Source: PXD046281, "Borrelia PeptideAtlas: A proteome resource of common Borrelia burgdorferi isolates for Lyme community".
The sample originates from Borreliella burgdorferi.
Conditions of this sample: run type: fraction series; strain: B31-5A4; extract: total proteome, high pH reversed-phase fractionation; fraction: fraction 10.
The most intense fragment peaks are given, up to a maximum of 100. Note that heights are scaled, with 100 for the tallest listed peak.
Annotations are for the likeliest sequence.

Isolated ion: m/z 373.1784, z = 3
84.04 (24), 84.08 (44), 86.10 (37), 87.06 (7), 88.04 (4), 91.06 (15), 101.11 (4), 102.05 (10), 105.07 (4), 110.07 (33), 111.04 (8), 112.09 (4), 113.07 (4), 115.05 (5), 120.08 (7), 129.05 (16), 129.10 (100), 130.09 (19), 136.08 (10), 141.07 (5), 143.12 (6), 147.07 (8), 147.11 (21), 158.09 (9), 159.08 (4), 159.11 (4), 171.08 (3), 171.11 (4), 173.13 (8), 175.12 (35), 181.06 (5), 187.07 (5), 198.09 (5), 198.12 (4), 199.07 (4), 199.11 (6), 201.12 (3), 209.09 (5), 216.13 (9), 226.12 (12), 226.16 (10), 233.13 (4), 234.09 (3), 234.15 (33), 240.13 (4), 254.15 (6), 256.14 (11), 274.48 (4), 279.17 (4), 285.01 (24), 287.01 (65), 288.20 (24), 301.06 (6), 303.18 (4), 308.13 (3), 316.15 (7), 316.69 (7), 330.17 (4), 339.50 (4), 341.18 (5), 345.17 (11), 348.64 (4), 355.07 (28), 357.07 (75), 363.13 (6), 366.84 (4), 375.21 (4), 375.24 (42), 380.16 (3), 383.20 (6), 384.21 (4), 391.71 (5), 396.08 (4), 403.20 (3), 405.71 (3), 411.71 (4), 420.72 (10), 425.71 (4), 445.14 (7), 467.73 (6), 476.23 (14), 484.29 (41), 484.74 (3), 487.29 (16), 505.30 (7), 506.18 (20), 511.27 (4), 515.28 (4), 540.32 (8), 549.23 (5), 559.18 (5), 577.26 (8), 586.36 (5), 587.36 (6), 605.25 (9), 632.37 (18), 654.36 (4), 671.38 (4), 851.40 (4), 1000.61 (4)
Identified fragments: nothing assigned
Peptide candidates: not identified
Precursor neutral mass: 1116.513 Da